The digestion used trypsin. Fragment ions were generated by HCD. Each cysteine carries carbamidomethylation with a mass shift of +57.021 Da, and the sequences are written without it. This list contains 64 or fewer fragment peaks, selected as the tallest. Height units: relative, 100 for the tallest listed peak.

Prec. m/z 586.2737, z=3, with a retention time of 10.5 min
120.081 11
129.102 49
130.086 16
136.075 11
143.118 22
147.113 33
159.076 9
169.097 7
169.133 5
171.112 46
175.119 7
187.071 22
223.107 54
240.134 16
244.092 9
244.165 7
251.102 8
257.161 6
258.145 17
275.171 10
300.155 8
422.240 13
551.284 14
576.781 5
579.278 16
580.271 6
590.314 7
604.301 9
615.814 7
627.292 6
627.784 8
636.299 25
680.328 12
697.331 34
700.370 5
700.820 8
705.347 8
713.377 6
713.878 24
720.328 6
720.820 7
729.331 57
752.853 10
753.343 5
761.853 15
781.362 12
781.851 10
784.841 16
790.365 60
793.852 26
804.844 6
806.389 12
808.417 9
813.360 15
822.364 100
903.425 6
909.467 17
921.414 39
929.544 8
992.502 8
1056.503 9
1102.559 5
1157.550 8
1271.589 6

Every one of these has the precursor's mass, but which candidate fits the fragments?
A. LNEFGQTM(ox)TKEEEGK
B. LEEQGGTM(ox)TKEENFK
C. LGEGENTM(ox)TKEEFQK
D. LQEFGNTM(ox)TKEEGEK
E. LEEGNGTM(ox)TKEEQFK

Choice C, LGEGENTM(ox)TKEEFQK. Matching b and y ions: 5 for A, 2 for B, 18 for C, 3 for D and 10 for E.

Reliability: very high
Fragment matches:
120.081	immonium F
129.102	y1-H2O
130.086	y1-NH3
143.118	a2
147.113	y1
159.076	int. GE-CO
171.112	b2
187.071	int. GE
244.092	int. EN
257.161	y2-H2O
258.145	y2-NH3
275.171	y2
300.155	b3
422.240	y3
551.284	y4
579.278	y9^2
580.271	precursor-H2O^3
604.301	y10-CH4SO^2
627.292	y10-H2O^2
627.784	y10-NH3^2
636.299	y10^2
680.328	y5
697.331	y12-CH4SO^2
700.820	y11^2
720.328	y12-H2O^2
720.820	y12-NH3^2
729.331	y12^2
761.853	y13-CH4SO^2
784.841	y13-H2O^2
790.365	y14-CH4SO^2
793.852	y13^2
808.417	y6
813.360	y14-H2O^2
822.364	y14^2
909.467	y7
992.502	y8-CH4SO
1056.503	y8
1157.550	y9
1271.589	y10